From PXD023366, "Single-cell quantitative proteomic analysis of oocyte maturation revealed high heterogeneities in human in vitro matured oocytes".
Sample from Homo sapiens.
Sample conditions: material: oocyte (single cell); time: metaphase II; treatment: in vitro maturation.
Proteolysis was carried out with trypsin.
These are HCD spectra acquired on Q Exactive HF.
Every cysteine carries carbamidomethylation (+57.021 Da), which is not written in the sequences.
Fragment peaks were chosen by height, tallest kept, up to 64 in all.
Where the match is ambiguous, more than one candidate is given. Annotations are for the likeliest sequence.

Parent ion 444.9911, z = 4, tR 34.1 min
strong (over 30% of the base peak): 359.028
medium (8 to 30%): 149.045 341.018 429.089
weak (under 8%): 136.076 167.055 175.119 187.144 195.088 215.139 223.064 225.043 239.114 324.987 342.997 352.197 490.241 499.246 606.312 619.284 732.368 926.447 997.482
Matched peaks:
175.119 → y1
187.144 → a2
215.139 → b2
490.241 → y3
499.246 → y8^2+
606.312 → y10^2+
619.284 → y4
732.368 → y5
926.447 → y7
997.482 → y8
Peptide: TLTHLTLAGHIEWER (prob. 0.90)
Modifications: none; Elemental formula: C80H125N23O23; Monoisotopic mass: 1775.9319 Da; Precursor mass error: +1.9 ppm; Cleavages seen: 8 of 14; Taxon: Homo sapiens